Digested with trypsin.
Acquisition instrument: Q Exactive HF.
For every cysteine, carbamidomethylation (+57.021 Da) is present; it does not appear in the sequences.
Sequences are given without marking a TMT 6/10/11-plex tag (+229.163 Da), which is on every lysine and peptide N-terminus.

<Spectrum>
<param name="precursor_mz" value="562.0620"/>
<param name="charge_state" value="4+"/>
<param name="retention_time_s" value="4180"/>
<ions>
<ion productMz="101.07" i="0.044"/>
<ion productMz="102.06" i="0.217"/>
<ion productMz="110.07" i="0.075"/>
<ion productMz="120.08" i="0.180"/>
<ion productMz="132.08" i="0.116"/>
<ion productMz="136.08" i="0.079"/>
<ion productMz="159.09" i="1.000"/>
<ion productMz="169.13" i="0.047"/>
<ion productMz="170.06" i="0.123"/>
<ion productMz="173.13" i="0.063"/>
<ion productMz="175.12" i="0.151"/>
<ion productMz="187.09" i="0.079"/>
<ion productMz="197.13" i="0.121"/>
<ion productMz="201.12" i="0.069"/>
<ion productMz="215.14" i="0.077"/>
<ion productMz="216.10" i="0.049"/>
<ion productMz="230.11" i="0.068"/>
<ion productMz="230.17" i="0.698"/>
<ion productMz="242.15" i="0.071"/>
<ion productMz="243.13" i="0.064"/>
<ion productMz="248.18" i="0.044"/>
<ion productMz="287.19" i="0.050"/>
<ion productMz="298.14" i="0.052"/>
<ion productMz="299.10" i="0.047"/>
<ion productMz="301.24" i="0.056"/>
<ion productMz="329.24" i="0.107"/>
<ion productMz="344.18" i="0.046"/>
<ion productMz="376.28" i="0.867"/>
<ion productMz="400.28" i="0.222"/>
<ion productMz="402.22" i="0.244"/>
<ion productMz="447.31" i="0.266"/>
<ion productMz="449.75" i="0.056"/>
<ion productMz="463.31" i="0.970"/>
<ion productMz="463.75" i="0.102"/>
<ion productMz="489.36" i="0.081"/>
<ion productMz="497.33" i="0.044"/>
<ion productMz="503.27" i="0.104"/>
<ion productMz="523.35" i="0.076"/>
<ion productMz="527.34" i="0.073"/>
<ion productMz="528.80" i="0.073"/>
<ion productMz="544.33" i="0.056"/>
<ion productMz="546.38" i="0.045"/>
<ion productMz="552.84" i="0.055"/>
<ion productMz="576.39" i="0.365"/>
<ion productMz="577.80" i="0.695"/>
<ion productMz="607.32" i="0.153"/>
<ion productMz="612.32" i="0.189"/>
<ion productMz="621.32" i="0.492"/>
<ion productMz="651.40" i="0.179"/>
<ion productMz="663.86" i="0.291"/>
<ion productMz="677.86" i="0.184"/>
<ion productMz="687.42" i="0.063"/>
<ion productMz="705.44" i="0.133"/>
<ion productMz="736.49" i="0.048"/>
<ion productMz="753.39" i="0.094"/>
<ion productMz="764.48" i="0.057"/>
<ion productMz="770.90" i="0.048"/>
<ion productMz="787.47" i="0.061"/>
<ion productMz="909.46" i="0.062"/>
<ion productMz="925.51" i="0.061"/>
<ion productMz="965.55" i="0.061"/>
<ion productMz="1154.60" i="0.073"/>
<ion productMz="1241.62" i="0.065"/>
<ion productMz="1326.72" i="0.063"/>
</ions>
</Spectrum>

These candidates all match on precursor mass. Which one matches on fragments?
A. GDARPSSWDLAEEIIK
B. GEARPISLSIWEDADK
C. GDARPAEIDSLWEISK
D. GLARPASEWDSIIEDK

C, GDARPAEIDSLWEISK.

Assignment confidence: 0.99
Fragment ions: 102.06 (immonium E), 159.09 (immonium W), 173.13 (internal SL-CO), 201.12 (internal SL), 215.14 (internal EI-CO), 230.17 (intact tag), 243.13 (internal EI), 287.19 (b1), 298.14 (internal PAE), 376.28 (y1), 402.22 (b2), 463.31 (y2), 463.75 (b7++), 576.39 (y3), 577.80 (b9++), 621.32 (b10++), 677.86 (b11++), 687.42 (y4-H2O), 705.44 (y4), 770.90 (b12++), 909.46 (b7-NH3), 1154.60 (b9), 1241.62 (b10)